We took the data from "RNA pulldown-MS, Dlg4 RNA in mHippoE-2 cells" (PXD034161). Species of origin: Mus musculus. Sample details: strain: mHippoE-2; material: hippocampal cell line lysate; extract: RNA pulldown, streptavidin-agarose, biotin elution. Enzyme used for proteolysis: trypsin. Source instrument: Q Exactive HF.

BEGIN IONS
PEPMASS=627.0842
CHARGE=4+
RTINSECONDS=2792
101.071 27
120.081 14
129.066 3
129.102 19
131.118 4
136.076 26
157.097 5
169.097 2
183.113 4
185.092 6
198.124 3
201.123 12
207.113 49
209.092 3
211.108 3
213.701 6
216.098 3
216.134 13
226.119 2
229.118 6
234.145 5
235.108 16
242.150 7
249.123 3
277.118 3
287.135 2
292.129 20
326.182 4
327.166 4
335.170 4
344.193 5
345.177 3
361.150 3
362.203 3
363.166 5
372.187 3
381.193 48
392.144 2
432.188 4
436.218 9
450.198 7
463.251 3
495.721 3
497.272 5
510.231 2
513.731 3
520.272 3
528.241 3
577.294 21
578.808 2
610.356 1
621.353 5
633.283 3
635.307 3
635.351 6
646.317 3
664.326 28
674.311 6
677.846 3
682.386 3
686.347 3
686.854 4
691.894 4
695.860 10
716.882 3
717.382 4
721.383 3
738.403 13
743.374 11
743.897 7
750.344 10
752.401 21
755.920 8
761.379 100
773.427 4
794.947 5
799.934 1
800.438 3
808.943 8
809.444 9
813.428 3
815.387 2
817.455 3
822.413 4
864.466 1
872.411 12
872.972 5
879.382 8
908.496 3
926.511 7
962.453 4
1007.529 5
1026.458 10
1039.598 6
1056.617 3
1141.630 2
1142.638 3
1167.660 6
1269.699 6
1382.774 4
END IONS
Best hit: AYGASKPFGKPAGTGLLQPSGGTQSK
Estimated confidence: almost certain
Alternative assignments: none
Modifications: none | Theoretical neutral mass: 2504.3023 Da | Precursor mass error: +2.1 ppm | Explained intensity: 72% | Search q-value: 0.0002 | Source protein: Replication protein A 70 kDa DNA-binding subunit (Rpa1, Q8VEE4) | Location: 167-192 | Taxon: Mus musculus | Measured neutral mass: 2504.308 Da
Marked peaks: imm. Q at 101.071, imm. F at 120.081, internal-GA at 129.066, y1-H2O at 129.102, imm. Y at 136.076, internal-PS-CO at 157.097, internal-PA at 169.097, internal-PS at 185.092, internal-QP-CO at 198.124, a2 at 207.113, internal-QS at 216.098, y2-H2O at 216.134, internal-QP at 226.119, y2 at 234.145, b2 at 235.108, internal-LQ at 242.150, internal-GTQ at 287.135, b3 at 292.129, internal-PAGT at 327.166, a4 at 335.170, y3-H2O at 344.193, y3-NH3 at 345.177, y3 at 362.203, b4 at 363.166, y8-H2O++ at 372.187, y8++ at 381.193, b5-H2O at 432.188, y9-H2O++ at 436.218, b5 at 450.198, y4 at 463.251, internal-PAGTGL at 497.272, y5 at 520.272, internal-PSGGTQ at 528.241, y6 at 577.294, y7-H2O at 646.317, y7 at 664.326, b15-H2O++ at 686.854, b15++ at 695.860, y8-H2O at 743.374, b16++ at 752.401, y8 at 761.379, b17-H2O++ at 799.934, b17++ at 808.943, b17++ isotope at 809.444, b8 at 822.413, b18-NH3++ at 864.466, y9-NH3 at 872.411, b18++ at 872.972, b10 at 1007.529